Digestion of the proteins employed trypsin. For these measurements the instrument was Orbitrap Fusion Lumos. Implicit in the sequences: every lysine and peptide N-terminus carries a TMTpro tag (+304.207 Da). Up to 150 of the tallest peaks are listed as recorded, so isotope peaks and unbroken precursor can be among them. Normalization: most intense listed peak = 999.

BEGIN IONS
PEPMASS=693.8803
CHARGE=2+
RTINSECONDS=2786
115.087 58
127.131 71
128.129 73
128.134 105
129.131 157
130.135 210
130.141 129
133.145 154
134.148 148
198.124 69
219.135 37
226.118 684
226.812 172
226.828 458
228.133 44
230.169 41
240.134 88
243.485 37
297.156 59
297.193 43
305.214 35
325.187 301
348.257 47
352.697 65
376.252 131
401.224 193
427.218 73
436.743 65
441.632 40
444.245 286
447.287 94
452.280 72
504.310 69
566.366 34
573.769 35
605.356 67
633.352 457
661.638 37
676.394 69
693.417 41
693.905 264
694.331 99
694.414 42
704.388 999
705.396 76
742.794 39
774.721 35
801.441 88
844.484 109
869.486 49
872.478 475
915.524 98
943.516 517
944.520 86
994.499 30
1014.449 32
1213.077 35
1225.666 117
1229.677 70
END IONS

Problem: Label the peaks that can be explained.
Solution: 219.135 is y2 +VT, 444.245 is y4 +PQ, 376.252 is b1 +A, 447.287 is b2 +A, 504.310 is b3 +G, 633.352 is b4 +E, 704.388 is b5 +A, 801.441 is b6 +P, 872.478 is b7 +A, 943.516 is b8 +A, 427.218 is y4-NH3, 348.257 is a1, 605.356 is a4, 676.394 is a5, 844.484 is a7, 915.524 is a8, 198.124 is int. PQ-CO, 226.118 is int. PQ, 228.133 is int. QV, 240.134 is int. APA, 297.156 is int. APQ, 325.187 is int. PQV, 305.214 is intact tag, 127.131 is tag reporter, 128.129 is tag reporter, 128.134 is tag reporter, 129.131 is tag reporter, 130.135 is tag reporter, 130.141 is tag reporter, 133.145 is tag reporter, 134.148 is tag reporter, 705.396 is b5 M+1, 944.520 is b8 M+1

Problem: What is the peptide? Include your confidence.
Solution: AAGEAPAAPQVT
Certainty: 99%
Competing matches: none found

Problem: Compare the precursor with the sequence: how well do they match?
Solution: Computed m/z 693.8810, giving -1.1 ppm error.

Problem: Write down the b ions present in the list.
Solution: b1, b2, b3, b4, b5, b6, b7 and b8.

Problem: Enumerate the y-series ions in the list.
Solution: y2 and y4.

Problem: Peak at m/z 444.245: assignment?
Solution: m/z 444.245 corresponds to y4, i.e. the last 4 residues (PQVT), charge 1+.